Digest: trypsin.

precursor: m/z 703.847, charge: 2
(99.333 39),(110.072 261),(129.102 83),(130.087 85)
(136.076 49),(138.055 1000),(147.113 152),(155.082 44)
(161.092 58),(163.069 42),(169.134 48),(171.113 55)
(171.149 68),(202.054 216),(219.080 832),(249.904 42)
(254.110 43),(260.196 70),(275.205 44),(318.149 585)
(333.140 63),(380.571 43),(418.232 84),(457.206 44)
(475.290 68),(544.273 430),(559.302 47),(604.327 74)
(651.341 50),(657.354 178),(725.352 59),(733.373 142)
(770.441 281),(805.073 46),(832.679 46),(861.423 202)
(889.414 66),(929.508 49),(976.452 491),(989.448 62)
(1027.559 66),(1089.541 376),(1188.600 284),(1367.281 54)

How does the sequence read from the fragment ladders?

The 2+ precursor ion, m/z 703.847, has neutral mass 1405.679 Da.

Reading from the C-terminal end, the y series starts at water plus a proton (19.018):
y1 147.113: +128.095 = K
y2 260.196: +113.083 = L/I
y4 475.290: +215.094 = possibly N + T, or Q + S
y5 604.327: +129.037 = E
y6 733.373: +129.046 = E
y7 861.423: +128.050 = Q
y8 976.452: +115.029 = D
y9 1089.541: +113.089 = L/I
y10 1188.600: +99.059 = V
Between the last y ion and the whole peptide (MH+): 218.09 = possibly A + F, or A + M(+15.99), or M + S

b ladder (N-terminus first), start = proton (1.007):
b2 219.080: +218.073 = possibly A + M(+15.99), or M + S
b3 318.149: +99.069 = V

Partial sequence: [218.073]VLDQEE[215.094]LK. Leu and Ile weigh the same, so both are written L.

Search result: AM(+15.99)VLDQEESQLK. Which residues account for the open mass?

218.073: AM(+15.99), 218.073 by calculation
215.094: SQ, 215.091 by calculation
The whole peptide comes to 1405.676 Da, against 1405.679 measured.

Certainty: 0.99
Peak labels: b2 = 219.08, b3 = 318.15, y8 = 976.45, y9 = 1089.54, y10 = 1188.60, y7 = 861.42, y1 = 147.11, y6 = 733.37, y1-NH3 = 130.09, y1-H2O = 129.10, y5 = 604.33, y2 = 260.20, y4 = 475.29, b2-CH4SO = 155.08